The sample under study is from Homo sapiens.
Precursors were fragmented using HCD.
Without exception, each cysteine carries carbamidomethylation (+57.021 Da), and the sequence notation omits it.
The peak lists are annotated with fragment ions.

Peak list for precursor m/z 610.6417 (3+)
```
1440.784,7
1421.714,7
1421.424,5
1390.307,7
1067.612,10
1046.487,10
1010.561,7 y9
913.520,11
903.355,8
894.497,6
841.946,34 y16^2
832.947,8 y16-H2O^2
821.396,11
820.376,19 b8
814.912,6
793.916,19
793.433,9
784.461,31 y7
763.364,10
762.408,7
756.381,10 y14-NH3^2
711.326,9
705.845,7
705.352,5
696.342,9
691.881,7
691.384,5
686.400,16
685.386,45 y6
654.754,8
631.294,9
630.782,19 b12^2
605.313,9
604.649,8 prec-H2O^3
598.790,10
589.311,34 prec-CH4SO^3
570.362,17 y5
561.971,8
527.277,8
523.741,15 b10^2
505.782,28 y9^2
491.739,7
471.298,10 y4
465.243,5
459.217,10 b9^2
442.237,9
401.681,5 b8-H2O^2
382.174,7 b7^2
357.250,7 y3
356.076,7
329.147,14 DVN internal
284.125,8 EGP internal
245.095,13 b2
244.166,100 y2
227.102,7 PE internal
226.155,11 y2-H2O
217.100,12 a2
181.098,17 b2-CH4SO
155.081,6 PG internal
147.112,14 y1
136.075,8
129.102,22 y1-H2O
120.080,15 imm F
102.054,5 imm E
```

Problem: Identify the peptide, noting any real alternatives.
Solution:
#1 M(ox)PGFKGEGPEVDVNLPK, 0.99

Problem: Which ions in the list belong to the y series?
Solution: y1, y2, y3, y4, y5, y6, y7, y9 and y16.

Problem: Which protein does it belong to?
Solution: Neuroblast differentiation-associated protein AHNAK (AHNAK, Q09666), residues 2253 to 2269.

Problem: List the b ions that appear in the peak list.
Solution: b2, b7, b8, b9, b10 and b12.

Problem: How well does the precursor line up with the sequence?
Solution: Referenced to the computed m/z of 610.6416, the error is +0.2 ppm.